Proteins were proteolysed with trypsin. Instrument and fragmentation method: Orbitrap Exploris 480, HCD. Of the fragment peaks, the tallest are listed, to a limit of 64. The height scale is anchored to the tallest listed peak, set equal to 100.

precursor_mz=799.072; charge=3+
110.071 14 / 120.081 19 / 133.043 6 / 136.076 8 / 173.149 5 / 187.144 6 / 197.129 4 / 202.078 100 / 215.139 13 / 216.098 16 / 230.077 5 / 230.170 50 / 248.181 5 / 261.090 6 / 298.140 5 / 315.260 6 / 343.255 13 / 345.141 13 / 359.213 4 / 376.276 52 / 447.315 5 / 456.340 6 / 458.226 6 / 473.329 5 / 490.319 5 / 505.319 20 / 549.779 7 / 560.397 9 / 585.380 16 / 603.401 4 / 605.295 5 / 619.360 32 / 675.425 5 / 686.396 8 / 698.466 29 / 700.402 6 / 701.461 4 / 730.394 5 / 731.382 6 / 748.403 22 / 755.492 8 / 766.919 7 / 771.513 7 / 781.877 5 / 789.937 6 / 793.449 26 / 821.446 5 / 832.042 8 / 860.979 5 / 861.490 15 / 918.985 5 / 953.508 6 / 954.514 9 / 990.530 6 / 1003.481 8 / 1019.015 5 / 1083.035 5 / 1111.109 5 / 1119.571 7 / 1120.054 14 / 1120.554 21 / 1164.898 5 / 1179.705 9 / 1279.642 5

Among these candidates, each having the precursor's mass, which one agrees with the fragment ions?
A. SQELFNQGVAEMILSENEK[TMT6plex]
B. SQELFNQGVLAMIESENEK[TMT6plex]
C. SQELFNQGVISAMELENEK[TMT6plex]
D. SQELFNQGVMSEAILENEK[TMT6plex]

Option C, SQELFNQGVISAMELENEK[TMT6plex]. Per candidate, the matched b and y ions number 9 for A, 10 for B, 12 for C and 10 for D.

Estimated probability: 99%
Ions assigned: y1 376.276 | y2 505.319 | y3 619.360 | y4 748.403 | y5 861.490 | y6 990.530 | y9 1279.642 | b2 216.098 | b3 345.141 | b4 458.226 | b5 605.295 | b9 1003.481 | y4-H2O 730.394 | y4-NH3 731.382 | imm(F) 120.081 | cleaved tag 230.170